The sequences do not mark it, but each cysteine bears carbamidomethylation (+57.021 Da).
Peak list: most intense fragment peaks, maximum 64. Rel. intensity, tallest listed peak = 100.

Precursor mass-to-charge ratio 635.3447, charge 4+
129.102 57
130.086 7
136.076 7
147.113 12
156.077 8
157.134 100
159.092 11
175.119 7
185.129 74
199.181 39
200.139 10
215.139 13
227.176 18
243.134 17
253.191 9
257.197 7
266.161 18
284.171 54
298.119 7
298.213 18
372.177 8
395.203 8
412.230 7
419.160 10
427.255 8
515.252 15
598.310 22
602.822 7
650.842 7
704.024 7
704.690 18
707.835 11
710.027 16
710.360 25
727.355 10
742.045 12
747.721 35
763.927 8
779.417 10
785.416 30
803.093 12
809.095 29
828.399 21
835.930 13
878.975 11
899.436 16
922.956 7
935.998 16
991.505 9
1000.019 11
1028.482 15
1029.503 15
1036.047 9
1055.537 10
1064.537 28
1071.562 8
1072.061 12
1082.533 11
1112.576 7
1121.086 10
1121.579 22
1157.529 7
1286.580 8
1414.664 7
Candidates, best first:
1. IALLEEAKKKKEEEATEWQHK, firm
PTMs: none | Elemental formula: C113H184N30O36 | Precursor error: +0.3 ppm | Cleavages seen: 16 of 20 | Protein match: Radixin (RDX, P35241) | Protein positions: 428-448 | Protein's organism: Homo sapiens
Peaks accounted for:
147.113  y1
284.171  y2
412.230  y3
598.310  y4
727.355  y5
828.399  y6
899.436  y7
1028.482  y8
1157.529  y9
1414.664  y11
707.835  y11 2+
835.930  y13 2+
1000.019  y16 2+
1064.537  y17 2+
710.027  y17 3+
1121.086  y18 2+
747.721  y18 3+
785.416  y19 3+
809.095  y20 3+
185.129  b2
298.213  b3
129.102  y1-H2O
130.086  y1-NH3
266.161  y2-H2O
395.203  y3-NH3
991.505  y16-NH3 2+
1112.576  y18-NH3 2+
157.134  a2
199.181  internal-LL-CO
200.139  internal-AK
215.139  internal-LE-CO
227.176  internal-LL
243.134  internal-LE
257.197  internal-KK
372.177  internal-LEE
427.255  internal-ALLE
159.092  imm W
710.360  y17 3+ isotope
1121.579  y18 2+ isotope

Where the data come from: Taxon: Homo sapiens. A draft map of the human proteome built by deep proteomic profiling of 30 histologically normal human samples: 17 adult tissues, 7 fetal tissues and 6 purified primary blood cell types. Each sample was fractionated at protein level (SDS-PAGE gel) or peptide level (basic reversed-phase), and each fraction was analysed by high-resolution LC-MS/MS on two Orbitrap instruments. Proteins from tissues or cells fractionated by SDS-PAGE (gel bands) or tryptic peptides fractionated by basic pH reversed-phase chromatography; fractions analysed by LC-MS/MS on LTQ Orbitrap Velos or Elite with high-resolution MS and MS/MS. Sample details: clinical group: histologically normal; time: fetal; material: ovary; extract: basic reversed-phase peptide fractionation; method: basic reversed-phase fractionation, LTQ Orbitrap Elite; fraction: 11. Enzymatic digestion was performed using trypsin. Which fragmentation method? HCD.